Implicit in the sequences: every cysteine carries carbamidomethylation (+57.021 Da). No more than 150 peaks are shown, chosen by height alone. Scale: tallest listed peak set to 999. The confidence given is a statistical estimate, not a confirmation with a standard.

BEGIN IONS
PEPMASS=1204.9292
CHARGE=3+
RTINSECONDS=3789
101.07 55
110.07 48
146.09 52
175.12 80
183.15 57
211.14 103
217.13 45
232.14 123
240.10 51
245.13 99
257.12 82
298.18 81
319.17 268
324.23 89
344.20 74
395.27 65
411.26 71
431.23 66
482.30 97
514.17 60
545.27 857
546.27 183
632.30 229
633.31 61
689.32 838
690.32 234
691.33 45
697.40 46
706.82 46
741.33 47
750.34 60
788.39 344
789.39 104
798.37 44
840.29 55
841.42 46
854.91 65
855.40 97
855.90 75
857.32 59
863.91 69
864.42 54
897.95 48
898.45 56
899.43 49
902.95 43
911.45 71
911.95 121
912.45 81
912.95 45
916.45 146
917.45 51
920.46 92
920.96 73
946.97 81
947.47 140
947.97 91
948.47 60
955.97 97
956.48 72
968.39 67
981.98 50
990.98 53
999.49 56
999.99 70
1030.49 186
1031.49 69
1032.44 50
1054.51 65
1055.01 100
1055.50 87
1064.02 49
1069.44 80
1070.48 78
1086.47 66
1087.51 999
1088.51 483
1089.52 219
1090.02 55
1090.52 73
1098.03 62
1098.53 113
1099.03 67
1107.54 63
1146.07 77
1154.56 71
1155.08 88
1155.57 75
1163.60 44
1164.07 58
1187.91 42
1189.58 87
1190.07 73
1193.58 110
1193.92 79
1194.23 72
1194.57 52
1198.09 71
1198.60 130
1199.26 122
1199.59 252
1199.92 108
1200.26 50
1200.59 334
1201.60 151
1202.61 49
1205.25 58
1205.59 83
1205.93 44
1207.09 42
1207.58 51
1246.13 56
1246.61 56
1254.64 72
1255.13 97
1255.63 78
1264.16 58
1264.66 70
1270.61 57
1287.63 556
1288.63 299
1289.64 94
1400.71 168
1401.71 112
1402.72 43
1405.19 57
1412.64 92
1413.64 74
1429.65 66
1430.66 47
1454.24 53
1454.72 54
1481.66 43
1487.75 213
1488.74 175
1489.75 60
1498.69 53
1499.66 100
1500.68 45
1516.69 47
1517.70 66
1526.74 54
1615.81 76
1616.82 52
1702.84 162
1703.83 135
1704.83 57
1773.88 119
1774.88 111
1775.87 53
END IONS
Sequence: QQCDTSHKTPFVSPLLASQSLSIGNQVGSPESGR
How sure: 0.99
Modifications: only the fixed ones
Theoretical neutral mass: 3611.7638 Da
Mass error: +0.5 ppm
Bond coverage: 23 of 33
Taxon: Homo sapiens
Peak annotations:
* 175.12 = y(1)
* 232.14 = y(2)
* 319.17 = y(3)
* 545.27 = y(5)
* 632.30 = y(6)
* 689.32 = y(7)
* 788.39 = y(8)
* 916.45 = y(9)
* 1030.49 = y(10)
* 1087.51 = y(11)
* 1200.59 = y(12)
* 1287.63 = y(13)
* 1400.71 = y(14)
* 1487.75 = y(15)
* 1615.81 = y(16)
* 1702.84 = y(17)
* 1773.88 = y(18)
* 1264.16 = y(25)^2
* 257.12 = b(2)
* 857.32 = b(7)
* 1086.47 = b(9)
* 1429.65 = b(12)
* 1516.69 = b(13)
* 863.91 = b(15)^2
* 920.46 = b(16)^2
* 955.97 = b(17)^2
* 999.49 = b(18)^2
* 1207.09 = b(22)^2
* 899.43 = y(9)-NH3
* 1070.48 = y(11)-NH3
* 1270.61 = y(13)-NH3
* 240.10 = b(2)-NH3
* 514.17 = b(4)-H2O
* 840.29 = b(7)-NH3
* 968.39 = b(8)-NH3
* 1069.44 = b(9)-NH3
* 1412.64 = b(12)-NH3
* 706.82 = b(12)-NH3^2
* 1498.69 = b(13)-H2O
* 1499.66 = b(13)-NH3
* 798.37 = b(14)-H2O^2
* 854.91 = b(15)-H2O^2
* 855.40 = b(15)-NH3^2
* 911.45 = b(16)-H2O^2
* 911.95 = b(16)-NH3^2
* 946.97 = b(17)-H2O^2
* 947.47 = b(17)-NH3^2
* 990.98 = b(18)-NH3^2
* 1054.51 = b(19)-H2O^2
* 1055.01 = b(19)-NH3^2
* 1098.03 = b(20)-H2O^2
* 1098.53 = b(20)-NH3^2
* 1154.56 = b(21)-H2O^2
* 1155.08 = b(21)-NH3^2
* 1198.09 = b(22)-H2O^2
* 1254.64 = b(23)-H2O^2
* 101.07 = a(1)
* 1199.26 = p-NH3^3
* 183.15 = internal PL-CO
* 211.14 = internal PL
* 217.13 = internal PF-CO
* 245.13 = internal PF
* 298.18 = internal SPL
* 324.23 = internal PLL
* 344.20 = internal PFV
* 395.27 = internal PLLA
* 411.26 = internal SPLL
* 431.23 = internal PFVS
* 482.30 = internal PLLAS
* 110.07 = immonium H
* 546.27 = y(5) isotope
* 690.32 = y(7) isotope
* 691.33 = y(7) 2nd isotope
* 789.39 = y(8) isotope
* 855.90 = b(15)-NH3^2 isotope
* 864.42 = b(15)^2 isotope
* 912.45 = b(16)-NH3^2 isotope
* 912.95 = b(16)-NH3^2 2nd isotope
* 917.45 = y(9) isotope
* 920.96 = b(16)^2 isotope
* 947.97 = b(17)-NH3^2 isotope
* 948.47 = b(17)-NH3^2 2nd isotope
* 956.48 = b(17)^2 isotope
* 999.99 = b(18)^2 isotope
* 1031.49 = y(10) isotope
* 1088.51 = y(11) isotope
* 1089.52 = y(11) 2nd isotope
* 1090.52 = y(11) 3rd isotope
* 1099.03 = b(20)-NH3^2 isotope
* 1198.60 = b(22)-H2O^2 isotope
* 1199.59 = p-NH3^3 isotope
* 1199.92 = p-NH3^3 2nd isotope
* 1200.26 = p-NH3^3 3rd isotope
* 1201.60 = y(12) isotope
* 1202.61 = y(12) 2nd isotope
* 1255.13 = b(23)-H2O^2 isotope
* 1255.63 = b(23)-H2O^2 2nd isotope
* 1264.66 = y(25)^2 isotope
* 1288.63 = y(13) isotope
* 1289.64 = y(13) 2nd isotope
* 1401.71 = y(14) isotope
* 1402.72 = y(14) 2nd isotope
* 1413.64 = b(12)-NH3 isotope
* 1430.66 = b(12) isotope
* 1488.74 = y(15) isotope
* 1489.75 = y(15) 2nd isotope
* 1500.68 = b(13)-NH3 isotope
* 1517.70 = b(13) isotope
* 1616.82 = y(16) isotope
* 1703.83 = y(17) isotope
* 1704.83 = y(17) 2nd isotope
* 1774.88 = y(18) isotope
* 1775.87 = y(18) 2nd isotope

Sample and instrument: Sample organism: Homo sapiens. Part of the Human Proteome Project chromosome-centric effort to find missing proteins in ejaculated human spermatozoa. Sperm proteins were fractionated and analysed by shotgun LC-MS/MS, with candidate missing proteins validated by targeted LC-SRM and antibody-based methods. Experimental condition: material: ejaculated spermatozoa. The sample was digested using trypsin. Spectra were acquired by HCD fragmentation.